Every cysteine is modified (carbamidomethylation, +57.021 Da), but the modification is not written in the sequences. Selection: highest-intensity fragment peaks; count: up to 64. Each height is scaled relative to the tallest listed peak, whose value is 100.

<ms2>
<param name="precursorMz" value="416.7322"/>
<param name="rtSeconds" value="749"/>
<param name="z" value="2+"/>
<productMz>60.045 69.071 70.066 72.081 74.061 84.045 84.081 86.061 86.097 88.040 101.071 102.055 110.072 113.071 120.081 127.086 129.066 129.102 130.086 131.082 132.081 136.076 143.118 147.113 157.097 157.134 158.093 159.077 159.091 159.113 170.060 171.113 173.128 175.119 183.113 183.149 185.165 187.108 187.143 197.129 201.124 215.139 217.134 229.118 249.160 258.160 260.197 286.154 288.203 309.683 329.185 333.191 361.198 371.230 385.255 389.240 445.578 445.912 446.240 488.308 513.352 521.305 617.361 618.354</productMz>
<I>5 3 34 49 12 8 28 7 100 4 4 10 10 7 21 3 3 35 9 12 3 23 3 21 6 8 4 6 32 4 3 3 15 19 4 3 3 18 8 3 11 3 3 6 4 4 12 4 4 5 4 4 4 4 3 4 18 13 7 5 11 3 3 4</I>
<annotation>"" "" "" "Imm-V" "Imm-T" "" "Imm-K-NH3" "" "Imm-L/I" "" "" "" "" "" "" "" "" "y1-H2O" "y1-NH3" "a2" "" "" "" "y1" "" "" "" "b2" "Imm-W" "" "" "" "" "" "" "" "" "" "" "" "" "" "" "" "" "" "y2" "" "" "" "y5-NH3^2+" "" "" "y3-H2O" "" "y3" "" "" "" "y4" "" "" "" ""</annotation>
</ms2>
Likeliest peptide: GTWVQ[Deamidated]LK, probability 85%
PTMs: deamidation on Q5; Elemental formula: C39H61N9O11; Monoisotopic mass: 831.4491 Da; Precursor mass error: +1.0 ppm; Intensity explained: 48%; Bond coverage: 5 of 6; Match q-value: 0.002

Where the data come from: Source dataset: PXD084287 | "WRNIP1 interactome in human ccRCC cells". Source organism: Homo sapiens. Proteolytic enzyme: trypsin. Spectra were recorded on Q Exactive HF using HCD fragmentation.